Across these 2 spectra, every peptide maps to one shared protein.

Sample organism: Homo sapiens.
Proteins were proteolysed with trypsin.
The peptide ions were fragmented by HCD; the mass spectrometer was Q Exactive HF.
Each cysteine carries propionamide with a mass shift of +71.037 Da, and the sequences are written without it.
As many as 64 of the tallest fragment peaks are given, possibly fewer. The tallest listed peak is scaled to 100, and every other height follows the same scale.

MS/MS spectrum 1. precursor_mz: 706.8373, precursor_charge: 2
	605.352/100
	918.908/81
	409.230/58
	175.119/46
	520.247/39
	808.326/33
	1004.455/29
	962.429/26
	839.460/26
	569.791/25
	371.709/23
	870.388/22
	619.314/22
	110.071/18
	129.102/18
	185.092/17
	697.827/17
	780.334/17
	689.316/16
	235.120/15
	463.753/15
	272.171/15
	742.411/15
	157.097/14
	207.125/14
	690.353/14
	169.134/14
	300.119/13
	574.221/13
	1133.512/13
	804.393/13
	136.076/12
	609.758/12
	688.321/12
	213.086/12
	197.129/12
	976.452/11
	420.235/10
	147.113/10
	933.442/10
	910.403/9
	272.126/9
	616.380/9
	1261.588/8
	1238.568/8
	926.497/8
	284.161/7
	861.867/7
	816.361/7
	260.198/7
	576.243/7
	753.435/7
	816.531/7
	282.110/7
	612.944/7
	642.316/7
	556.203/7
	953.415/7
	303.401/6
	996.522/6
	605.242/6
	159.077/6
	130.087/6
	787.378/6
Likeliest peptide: [-17.0265]-QYPDSPHPVPHR, 99%
Peaks accounted for:
y5+	605.352
y3+	409.230
y1+	175.119
b7+	808.326
b9+	1004.455
y7+	839.460
y10++	569.791
y6++	371.709
H immonium	110.071
internal-SP	185.092
parent-H2O++	697.827
a7+	780.334
internal-PH	235.120
y8++	463.753
y6+	742.411
internal-SP-CO	157.097
internal-PH-CO	207.125
internal-PV-CO	169.134
internal-PDS	300.119
Y immonium	136.076
internal-PD	213.086
internal-PV	197.129
a9+	976.452
y7++	420.235
b11+	1238.568
y8+	926.497
internal-PDS-H2O	282.110
y11-H2O++	642.316
b5-H2O+	556.203

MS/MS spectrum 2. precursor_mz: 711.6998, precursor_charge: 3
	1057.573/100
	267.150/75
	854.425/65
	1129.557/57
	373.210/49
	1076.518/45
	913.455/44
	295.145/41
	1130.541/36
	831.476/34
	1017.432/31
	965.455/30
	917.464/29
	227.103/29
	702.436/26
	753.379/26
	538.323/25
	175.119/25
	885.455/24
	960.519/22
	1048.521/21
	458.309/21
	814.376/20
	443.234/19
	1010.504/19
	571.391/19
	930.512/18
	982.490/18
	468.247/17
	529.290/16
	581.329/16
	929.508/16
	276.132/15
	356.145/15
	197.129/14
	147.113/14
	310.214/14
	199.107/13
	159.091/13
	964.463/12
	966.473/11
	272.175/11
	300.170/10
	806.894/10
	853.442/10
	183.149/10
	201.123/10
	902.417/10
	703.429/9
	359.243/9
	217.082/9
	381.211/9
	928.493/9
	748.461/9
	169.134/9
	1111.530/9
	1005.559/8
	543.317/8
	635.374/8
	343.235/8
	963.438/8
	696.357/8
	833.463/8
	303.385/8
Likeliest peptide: IWEDRNVYPEEMIVALR, 99%
Peaks accounted for:
y9+	1057.573
b8+	1076.518
b7+	913.455
y7+	831.476
y15++	917.464
y6+	702.436
y1+	175.119
a7+	885.455
y8+	960.519
a8+	1048.521
y4+	458.309
y16++	1010.504
y5+	571.391
y9++	529.290
internal-PEE	356.145
W immonium	159.091
a2+	272.175
b2+	300.170
y3+	359.243

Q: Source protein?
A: Regulation of nuclear pre-mRNA domain-containing protein 2 (RPRD2, Q5VT52).

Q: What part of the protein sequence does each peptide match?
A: IWEDRNVYPEEMIVALR (126-142), QYPDSPHPVPHR (961-972).

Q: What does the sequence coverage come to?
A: Coverage 2% (29/1461 residues).